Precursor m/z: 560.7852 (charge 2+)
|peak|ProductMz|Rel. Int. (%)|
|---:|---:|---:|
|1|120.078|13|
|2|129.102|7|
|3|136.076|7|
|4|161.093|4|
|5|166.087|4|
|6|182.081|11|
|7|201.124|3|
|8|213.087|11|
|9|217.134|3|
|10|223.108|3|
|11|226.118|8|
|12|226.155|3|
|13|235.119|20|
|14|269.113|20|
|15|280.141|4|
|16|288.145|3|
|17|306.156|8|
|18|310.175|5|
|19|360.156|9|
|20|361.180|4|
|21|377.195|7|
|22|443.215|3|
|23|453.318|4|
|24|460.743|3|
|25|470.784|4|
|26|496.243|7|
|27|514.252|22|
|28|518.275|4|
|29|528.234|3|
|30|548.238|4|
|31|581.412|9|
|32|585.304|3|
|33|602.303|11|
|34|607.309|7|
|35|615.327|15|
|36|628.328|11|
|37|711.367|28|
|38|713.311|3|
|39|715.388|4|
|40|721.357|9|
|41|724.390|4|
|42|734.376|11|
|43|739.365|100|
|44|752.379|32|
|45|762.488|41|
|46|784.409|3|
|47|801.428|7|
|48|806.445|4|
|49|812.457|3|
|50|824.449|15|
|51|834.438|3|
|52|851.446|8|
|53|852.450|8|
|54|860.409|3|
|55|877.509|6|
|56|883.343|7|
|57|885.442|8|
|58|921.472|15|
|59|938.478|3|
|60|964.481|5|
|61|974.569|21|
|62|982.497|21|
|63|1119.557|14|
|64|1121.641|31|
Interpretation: HPAHAPQISY
ID confidence: 99%
Close rivals: none in contention
Elemental formula: C51H73N15O14 | Monoisotopic mass: 1119.5461 Da | Explained intensity: 45% | Bonds covered: 7 of 9 | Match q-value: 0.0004 | Residues the ladder does not order: H1-P2, P6-Q7
Fragment assignments:
| m/z | ion |
|---|---|
| 739.365 | b7 |
| 711.367 | a7 |
| 514.252 | b5 |
| 269.113 | y2 |
| 235.119 | b2 |
| 921.472 | b9-H2O |
| 824.449 | a8 |
| 182.081 | y1 |
| 602.303 | int PAHAPQ |
| 721.357 | b7-H2O |
| 306.156 | b3 |
| 852.450 | b8 |
| 136.076 | imm Y |
| 607.309 | y5 |
| 496.243 | b5-H2O |
| 377.195 | int PAHA |
| 361.180 | b7-H2O^2+ |
| 280.141 | int AHA |
| 443.215 | b4 |
| 834.438 | b8-H2O |
| 288.145 | b3-H2O |
Probable co-eluting peptide: FPDPKVKKY, charge 2, m/z 561.32; its peaks: y2 310.175, b3 360.156, b5 585.304, y6 762.488, y7 877.509, y8 974.569

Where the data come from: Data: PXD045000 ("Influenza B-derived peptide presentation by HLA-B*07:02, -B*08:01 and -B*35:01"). The sample material stems from Homo sapiens. Experimental condition: strain: C1R.B*35:01; material: B-lymphoblastoid cells; genotype: transfected with HLA-B*35:01; treatment: uninfected; extract: HLA class I peptides immunopurified with W6/32 antibody; fraction: pool 2. Sample preparation did not include digestion with a protease. Acquisition instrument: Q Exactive.